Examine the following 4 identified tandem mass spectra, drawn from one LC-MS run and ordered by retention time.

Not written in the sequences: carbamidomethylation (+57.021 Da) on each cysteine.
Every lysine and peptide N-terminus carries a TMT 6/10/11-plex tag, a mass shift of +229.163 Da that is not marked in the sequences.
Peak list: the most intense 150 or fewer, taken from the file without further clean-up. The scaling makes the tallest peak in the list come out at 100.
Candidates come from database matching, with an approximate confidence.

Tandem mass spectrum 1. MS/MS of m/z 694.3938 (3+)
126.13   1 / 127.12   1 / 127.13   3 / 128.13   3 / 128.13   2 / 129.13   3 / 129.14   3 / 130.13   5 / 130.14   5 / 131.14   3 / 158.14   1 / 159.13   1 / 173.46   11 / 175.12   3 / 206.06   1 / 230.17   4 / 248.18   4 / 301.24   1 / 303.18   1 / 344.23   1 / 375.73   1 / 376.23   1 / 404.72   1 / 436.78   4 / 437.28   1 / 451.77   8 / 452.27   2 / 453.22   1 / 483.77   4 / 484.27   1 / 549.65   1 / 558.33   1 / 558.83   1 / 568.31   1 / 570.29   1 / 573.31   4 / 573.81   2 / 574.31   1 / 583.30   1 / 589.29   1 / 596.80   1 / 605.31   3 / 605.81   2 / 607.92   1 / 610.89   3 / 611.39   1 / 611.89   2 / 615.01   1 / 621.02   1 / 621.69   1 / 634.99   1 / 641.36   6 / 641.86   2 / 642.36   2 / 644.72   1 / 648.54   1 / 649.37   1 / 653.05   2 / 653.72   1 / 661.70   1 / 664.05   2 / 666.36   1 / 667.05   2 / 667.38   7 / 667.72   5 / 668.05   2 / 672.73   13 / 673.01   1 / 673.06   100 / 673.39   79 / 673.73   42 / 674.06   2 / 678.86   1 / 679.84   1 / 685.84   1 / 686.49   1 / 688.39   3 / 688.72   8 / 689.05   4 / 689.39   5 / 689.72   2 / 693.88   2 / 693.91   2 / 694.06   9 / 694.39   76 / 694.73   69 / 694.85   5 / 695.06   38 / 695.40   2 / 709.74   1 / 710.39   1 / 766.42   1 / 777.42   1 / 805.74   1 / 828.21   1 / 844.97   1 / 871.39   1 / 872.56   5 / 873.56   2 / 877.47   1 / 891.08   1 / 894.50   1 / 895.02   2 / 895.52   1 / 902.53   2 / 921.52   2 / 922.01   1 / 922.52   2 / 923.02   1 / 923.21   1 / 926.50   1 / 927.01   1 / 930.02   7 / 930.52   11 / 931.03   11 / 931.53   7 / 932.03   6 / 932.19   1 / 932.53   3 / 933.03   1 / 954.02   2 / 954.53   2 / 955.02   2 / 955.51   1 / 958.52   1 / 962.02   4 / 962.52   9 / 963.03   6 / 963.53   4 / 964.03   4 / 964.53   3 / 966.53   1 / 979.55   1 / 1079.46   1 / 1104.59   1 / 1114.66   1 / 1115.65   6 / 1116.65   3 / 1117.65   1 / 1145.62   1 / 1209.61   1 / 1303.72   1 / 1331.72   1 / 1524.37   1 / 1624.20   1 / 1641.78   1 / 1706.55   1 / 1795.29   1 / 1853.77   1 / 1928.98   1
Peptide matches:
1. VKADQDSEAM[+15.9949]KR	0.90
Molecular formula: C79[13C]12H156N21[15N]3O28S; Bond coverage: 5 of 11; Observed mass: 2080.160 Da
Interpreted peaks:
673.06: parent-CH4SO 3+
673.39: parent-CH4SO 3+ 13C
694.39: parent 3+
694.73: parent 3+ 13C
673.73: parent-CH4SO 3+ 13C2
695.06: parent 3+ 13C2
688.72: parent-NH3 3+
451.77: y6-CH4SO 2+
1115.65: b6
130.13: reporter ion
872.56: b4
130.14: reporter ion
689.39: parent-NH3 3+ 13C2
573.31: y8-CH4SO 2+
230.17: intact tag
483.77: y6 2+
689.05: parent-NH3 3+ 13C
436.78: b4 2+
605.31: y8 2+
1116.65: b6 13C
127.13: reporter ion
129.14: reporter ion
688.39: parent-H2O 3+
129.13: reporter ion
131.14: reporter ion
128.13: reporter ion
175.12: y1
689.72: parent-NH3 3+ 13C3
605.81: y8 2+ 13C
954.53: b11 2+ 13C
674.06: parent-CH4SO 3+ 13C3
452.27: y6-CH4SO 2+ 13C
954.02: b11 2+
573.81: y8-CH4SO 2+ 13C
873.56: b4 13C
128.13: reporter ion
695.40: parent 3+ 13C3
558.33: b6 2+
126.13: reporter ion
127.12: reporter ion
1209.61: y8
1331.72: b8
437.28: b4 2+ 13C
375.73: y4 2+
558.83: b6 2+ 13C
484.27: y6 2+ 13C
301.24: a1
1117.65: b6 13C2
596.80: y8-NH3 2+
686.49: b2
1145.62: y8-CH4SO
574.31: y8-CH4SO 2+ 13C2
376.23: y4 2+ 13C
966.53: y6
1303.72: a8
666.36: b8 2+

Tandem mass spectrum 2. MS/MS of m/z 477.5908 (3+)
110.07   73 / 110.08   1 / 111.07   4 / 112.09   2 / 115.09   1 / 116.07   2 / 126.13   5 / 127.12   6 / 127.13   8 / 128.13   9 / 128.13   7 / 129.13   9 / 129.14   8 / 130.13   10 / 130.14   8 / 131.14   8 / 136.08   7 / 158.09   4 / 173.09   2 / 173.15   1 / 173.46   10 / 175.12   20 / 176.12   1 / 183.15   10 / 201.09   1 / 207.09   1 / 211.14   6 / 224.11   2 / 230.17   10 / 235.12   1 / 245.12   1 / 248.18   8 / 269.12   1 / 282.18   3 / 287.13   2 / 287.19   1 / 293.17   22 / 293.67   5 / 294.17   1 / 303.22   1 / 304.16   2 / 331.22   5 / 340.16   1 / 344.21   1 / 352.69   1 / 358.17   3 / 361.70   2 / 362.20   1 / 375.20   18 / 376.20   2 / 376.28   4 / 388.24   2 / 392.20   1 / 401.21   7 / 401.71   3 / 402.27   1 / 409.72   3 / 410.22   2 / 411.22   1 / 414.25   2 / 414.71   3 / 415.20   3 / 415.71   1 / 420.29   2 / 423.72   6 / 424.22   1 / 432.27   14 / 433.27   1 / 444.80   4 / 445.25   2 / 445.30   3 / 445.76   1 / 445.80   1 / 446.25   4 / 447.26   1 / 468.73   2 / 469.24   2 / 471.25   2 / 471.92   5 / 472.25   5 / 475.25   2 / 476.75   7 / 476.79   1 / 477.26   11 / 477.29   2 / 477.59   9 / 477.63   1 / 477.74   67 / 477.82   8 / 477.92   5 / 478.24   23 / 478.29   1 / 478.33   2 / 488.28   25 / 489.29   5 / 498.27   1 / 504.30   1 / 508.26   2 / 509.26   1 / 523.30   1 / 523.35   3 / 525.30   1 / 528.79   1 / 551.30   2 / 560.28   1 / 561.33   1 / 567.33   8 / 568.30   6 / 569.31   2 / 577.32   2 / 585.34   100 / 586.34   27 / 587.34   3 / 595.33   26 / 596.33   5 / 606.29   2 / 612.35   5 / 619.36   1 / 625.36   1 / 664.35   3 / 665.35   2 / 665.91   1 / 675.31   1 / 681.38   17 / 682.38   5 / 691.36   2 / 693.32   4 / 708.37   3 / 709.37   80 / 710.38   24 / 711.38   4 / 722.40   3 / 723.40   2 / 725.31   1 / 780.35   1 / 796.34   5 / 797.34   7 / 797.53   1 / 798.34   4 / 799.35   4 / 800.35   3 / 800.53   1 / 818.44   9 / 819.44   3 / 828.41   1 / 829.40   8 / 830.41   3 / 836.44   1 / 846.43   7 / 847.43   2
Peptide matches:
1. TTYNHPLAER	0.99
Molecular formula: C60[13C]4H100N17[15N]O19; Bond coverage: 9 of 9; Observed mass: 1429.751 Da
Interpreted peaks:
585.34: y5
709.37: b4
110.07: imm H
586.34: y5 13C
595.33: b3
488.28: y4
710.38: b4 13C
293.17: y5 2+
175.12: y1
375.20: y3
681.38: a4
432.27: b2
130.13: reporter ion
230.17: intact tag
183.15: internal PL-CO
477.59: parent 3+
128.13: reporter ion
818.44: a5
129.13: reporter ion
129.14: reporter ion
567.33: a3
829.40: b5-NH3
130.14: reporter ion
127.13: reporter ion
131.14: reporter ion
846.43: b5
136.08: imm Y
128.13: reporter ion
423.72: b5 2+
211.14: internal PL
568.30: y5-NH3
127.12: reporter ion
489.29: y4 13C
126.13: reporter ion
293.67: y5 2+ 13C
596.33: b3 13C
682.38: a4 13C
471.92: parent-NH3 3+
331.22: b1
472.25: parent-NH3 3+ 13C
158.09: y1-NH3
711.38: b4 13C2
111.07: imm H 13C
722.40: y6
409.72: y7-H2O 2+
819.44: a5 13C
830.41: b5-NH3 13C
414.71: b5-H2O 2+
415.20: b5-NH3 2+
282.18: internal PLA
587.34: y5 13C2
358.17: y3-NH3
112.09: imm R-NH3
376.20: y3 13C
361.70: y6 2+
577.32: b3-H2O
287.13: y2-NH3
847.43: b5 13C
414.25: b2-H2O
569.31: y5-NH3 13C
691.36: b4-H2O
723.40: y6 13C
304.16: y2
410.22: y7-H2O 2+ 13C
471.25: y4-NH3
173.09: internal AE-CO
528.79: b7 2+
201.09: internal AE
836.44: y7
362.20: y6 2+ 13C
176.12: y1 13C
303.22: a1
433.27: b2 13C
352.69: y6-H2O 2+
235.12: internal HP
411.22: internal PLAE
415.71: b5-NH3 2+ 13C
424.22: b5 2+ 13C
294.17: y5 2+ 13C2

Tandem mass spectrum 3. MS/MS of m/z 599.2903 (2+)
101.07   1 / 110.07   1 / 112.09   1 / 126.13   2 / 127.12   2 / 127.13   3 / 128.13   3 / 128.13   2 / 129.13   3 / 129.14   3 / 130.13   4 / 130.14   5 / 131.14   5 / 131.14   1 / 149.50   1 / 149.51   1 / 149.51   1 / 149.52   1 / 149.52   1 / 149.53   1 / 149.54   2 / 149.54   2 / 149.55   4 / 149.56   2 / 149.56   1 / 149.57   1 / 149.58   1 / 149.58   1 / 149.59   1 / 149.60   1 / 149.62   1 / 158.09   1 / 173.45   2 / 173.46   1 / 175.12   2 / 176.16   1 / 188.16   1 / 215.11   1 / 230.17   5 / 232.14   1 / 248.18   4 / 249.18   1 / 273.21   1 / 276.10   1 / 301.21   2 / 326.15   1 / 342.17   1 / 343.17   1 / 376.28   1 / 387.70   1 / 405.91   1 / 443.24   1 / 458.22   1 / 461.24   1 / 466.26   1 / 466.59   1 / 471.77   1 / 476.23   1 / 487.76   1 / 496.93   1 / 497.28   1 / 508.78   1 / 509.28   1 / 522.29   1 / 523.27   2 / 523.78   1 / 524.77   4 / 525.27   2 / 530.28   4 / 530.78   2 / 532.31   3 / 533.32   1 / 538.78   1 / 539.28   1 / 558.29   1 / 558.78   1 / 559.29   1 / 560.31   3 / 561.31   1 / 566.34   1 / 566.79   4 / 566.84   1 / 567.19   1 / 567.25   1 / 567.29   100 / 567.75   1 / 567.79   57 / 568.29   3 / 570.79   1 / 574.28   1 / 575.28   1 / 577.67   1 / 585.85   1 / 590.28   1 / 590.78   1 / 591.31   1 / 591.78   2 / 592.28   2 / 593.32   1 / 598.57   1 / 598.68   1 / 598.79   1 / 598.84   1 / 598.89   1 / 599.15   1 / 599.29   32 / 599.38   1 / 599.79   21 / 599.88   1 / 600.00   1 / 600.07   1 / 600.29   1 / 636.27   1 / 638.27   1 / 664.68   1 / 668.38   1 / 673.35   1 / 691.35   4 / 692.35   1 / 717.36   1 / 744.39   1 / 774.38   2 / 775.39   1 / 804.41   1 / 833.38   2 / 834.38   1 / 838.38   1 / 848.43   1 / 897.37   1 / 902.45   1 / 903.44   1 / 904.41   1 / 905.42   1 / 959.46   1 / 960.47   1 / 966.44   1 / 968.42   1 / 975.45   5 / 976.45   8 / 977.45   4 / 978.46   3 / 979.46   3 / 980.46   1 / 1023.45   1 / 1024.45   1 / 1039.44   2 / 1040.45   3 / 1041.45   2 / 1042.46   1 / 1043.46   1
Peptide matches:
1. ACVMM[+15.9949]QGR	0.85
Molecular formula: C44[13C]4H85N14[15N]O14S3; Bond coverage: 7 of 7; Observed mass: 1196.566 Da
Interpreted peaks:
567.29: parent-CH4SO 2+
567.79: parent-CH4SO 2+ 13C
599.29: parent 2+
599.79: parent 2+ 13C
130.14: reporter ion
131.14: reporter ion
230.17: intact tag
691.35: b4
130.13: reporter ion
129.14: reporter ion
532.31: a3
129.13: reporter ion
128.13: reporter ion
560.31: b3
127.13: reporter ion
568.29: parent-CH4SO 2+ 13C2
126.13: reporter ion
127.12: reporter ion
128.13: reporter ion
175.12: y1
833.38: y7-CH4SO
301.21: b1
774.38: b5-CH4SO
692.35: b4 13C
590.28: parent-H2O 2+
902.45: b6-CH4SO
158.09: y1-NH3
273.21: a1
461.24: b2
838.38: b5
561.31: b3 13C
215.11: y2-NH3
775.39: b5-CH4SO 13C
897.37: y7
574.28: y5-CH4SO
673.35: y6-CH4SO
112.09: imm R-NH3
834.38: y7-CH4SO 13C
590.78: parent-H2O 2+ 13C
1023.45: b7
533.32: a3 13C
343.17: y3-NH3
101.07: imm Q
232.14: y2
966.44: b6
575.28: y5-CH4SO 13C
638.27: y5
131.14: reporter ion
443.24: y4-CH4SO

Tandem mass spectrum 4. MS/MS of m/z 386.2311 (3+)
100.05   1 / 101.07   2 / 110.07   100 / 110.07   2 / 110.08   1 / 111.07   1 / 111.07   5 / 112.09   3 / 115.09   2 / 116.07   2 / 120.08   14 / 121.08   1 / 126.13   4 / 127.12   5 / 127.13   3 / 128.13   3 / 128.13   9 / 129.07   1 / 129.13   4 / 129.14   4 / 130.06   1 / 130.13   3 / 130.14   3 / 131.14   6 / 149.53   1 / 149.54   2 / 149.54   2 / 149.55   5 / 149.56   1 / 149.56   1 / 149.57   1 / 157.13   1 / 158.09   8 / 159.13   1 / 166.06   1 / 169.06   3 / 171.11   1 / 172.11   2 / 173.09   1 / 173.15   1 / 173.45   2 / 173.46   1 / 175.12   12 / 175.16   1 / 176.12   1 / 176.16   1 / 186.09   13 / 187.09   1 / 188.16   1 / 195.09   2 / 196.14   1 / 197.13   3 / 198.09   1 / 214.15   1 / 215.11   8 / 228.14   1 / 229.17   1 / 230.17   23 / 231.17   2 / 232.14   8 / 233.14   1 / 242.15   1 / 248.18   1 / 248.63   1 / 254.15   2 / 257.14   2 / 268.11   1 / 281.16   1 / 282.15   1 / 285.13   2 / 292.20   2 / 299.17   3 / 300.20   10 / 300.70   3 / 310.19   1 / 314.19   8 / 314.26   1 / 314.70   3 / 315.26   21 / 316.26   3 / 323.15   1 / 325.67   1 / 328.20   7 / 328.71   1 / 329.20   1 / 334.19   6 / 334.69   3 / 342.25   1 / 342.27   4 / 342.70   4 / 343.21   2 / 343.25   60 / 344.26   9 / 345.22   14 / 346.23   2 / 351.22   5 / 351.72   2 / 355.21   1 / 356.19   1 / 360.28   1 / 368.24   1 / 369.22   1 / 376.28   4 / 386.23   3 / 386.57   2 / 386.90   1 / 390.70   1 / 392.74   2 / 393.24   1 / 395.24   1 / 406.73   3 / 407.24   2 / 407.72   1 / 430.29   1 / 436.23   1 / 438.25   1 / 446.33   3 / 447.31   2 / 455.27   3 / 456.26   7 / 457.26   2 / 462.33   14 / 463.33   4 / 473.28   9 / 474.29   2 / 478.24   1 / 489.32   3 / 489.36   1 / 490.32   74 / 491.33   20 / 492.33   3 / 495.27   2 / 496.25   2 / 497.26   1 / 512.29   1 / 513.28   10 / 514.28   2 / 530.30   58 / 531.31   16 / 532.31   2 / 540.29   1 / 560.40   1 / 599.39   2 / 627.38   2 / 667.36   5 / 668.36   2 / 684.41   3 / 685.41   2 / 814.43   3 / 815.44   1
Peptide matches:
1. IFHGQLGR	0.99
Molecular formula: C50[13C]4H86N15[15N]O12; Bond coverage: 7 of 7; Observed mass: 1155.671 Da
Interpreted peaks:
110.07: imm H
490.32: b2
343.25: b1
530.30: y5
230.17: intact tag
315.26: a1
491.33: b2 13C
531.31: y5 13C
462.33: a2
345.22: y3
120.08: imm F
186.09: internal GQ
175.12: y1
513.28: y5-NH3
344.26: b1 13C
473.28: y4
128.13: reporter ion
232.14: y2
158.09: y1-NH3
314.19: b3 2+
215.11: y2-NH3
456.26: y4-NH3
328.20: y3-NH3
334.19: y6 2+
131.14: reporter ion
127.12: reporter ion
667.36: y6
342.70: b4 2+
129.13: reporter ion
126.13: reporter ion
129.14: reporter ion
463.33: a2 13C
684.41: b4
814.43: y7
127.13: reporter ion
314.70: b3 2+ 13C
112.09: imm R-NH3
130.13: reporter ion
128.13: reporter ion
386.23: parent 3+
334.69: y6 2+ 13C
406.73: b5 2+
455.27: y4-H2O
299.17: internal GQL
316.26: a1 13C
130.14: reporter ion
492.33: b2 13C2
285.13: internal FH
257.14: y5-NH3 2+
514.28: y5-NH3 13C
474.29: y4 13C
668.36: y6 13C
532.31: y5 13C2
195.09: internal HG
457.26: y4-NH3 13C
346.23: y3 13C
599.39: a3
627.38: b3
685.41: b4 13C
231.17: intact tag 13C
101.07: imm Q
386.57: parent 3+ 13C
343.21: b4 2+ 13C
407.24: b5 2+ 13C
214.15: internal QL-CO
121.08: imm F 13C
171.11: internal LG
325.67: y6-NH3 2+
815.44: y7 13C
187.09: internal GQ 13C
386.90: parent 3+ 13C2
323.15: internal HGQ
242.15: internal QL
233.14: y2 13C
407.72: y7 2+
436.23: internal HGQL
329.20: y3-NH3 13C
176.12: y1 13C
356.19: internal GQLG

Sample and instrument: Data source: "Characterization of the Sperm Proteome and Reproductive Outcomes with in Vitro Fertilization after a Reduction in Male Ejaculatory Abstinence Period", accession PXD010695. This sample is of Homo sapiens origin. Sample details: material: sperm from semen; clinical group: normal. Protease used: trypsin. Fragmentation by HCD; spectra measured on Orbitrap Fusion.